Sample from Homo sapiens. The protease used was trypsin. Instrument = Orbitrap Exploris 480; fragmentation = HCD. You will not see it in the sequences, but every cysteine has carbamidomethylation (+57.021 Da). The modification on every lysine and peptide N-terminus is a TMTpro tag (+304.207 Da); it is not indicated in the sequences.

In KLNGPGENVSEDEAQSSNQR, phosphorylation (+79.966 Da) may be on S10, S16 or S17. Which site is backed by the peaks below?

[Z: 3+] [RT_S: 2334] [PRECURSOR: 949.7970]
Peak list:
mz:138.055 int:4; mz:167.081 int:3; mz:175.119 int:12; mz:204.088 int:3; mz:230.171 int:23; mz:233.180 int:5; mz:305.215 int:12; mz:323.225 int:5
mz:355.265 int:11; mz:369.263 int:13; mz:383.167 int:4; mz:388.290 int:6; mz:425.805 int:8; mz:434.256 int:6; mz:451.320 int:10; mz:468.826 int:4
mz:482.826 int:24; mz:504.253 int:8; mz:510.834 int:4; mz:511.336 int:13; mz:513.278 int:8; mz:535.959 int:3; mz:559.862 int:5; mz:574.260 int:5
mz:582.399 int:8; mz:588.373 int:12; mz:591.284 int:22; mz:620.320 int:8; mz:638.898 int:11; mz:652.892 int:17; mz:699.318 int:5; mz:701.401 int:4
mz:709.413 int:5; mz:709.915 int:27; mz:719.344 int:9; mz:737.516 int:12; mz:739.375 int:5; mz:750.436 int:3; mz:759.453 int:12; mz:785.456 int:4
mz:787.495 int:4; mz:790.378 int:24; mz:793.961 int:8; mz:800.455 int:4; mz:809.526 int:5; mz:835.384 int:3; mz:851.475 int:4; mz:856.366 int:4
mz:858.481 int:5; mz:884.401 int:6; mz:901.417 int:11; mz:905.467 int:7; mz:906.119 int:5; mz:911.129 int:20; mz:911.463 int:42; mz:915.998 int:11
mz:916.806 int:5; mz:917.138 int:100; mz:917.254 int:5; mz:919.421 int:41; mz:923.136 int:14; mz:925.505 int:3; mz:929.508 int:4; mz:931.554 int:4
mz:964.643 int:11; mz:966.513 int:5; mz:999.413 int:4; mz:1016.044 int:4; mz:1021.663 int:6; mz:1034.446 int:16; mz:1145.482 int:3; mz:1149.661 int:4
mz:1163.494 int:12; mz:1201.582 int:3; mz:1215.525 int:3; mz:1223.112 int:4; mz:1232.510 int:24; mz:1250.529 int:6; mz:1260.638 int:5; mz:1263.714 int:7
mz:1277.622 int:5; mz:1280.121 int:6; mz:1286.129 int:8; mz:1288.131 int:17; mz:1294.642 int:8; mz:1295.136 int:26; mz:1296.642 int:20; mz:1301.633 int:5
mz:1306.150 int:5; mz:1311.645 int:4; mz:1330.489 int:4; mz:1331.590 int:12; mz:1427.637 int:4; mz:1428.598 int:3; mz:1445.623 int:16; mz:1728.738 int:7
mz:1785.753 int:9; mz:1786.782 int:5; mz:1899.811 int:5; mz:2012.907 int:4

The modification sits at S10, so the peptide is KLNGPGENVS(ph)EDEAQSSNQR. The evidence from y5 at 591.284, y7 at 790.378 and y8 at 919.421 fits S10 and not S16. y5 at 591.284, y7 at 790.378 and y8 at 919.421 can be explained by S10 but not by S17.

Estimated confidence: 99%
Ion assignments:
ion	m/z
y1	175.12
y4	504.25
y5	591.28
y6	719.34
y7	790.38
y8	919.42
y9	1034.45
y10	1163.49
y11	1330.49
b1	737.52
b1^2	369.26
b2^2	425.81
b3	964.64
b3^2	482.83
b4	1021.66
b4^2	511.34
b5^2	559.86
b6^2	588.37
b7^2	652.89
b8^2	709.92
b9^2	759.45
y5-NH3	574.26
y8-H2O	901.42
y10-H2O	1145.48
y11-H3PO4	1232.51
y12-H3PO4	1331.59
y13-H3PO4	1445.62
y16-H3PO4	1728.74
y17-H3PO4	1785.75
y18-H3PO4	1899.81
y19-H3PO4	2012.91
b8-NH3^2	701.40
b10-H3PO4^2	793.96
b11-H3PO4^2	858.48
b12-H3PO4^2	916.00
b14-H3PO4^2	1016.04
p-H3PO4^3	917.14
intact tag	305.22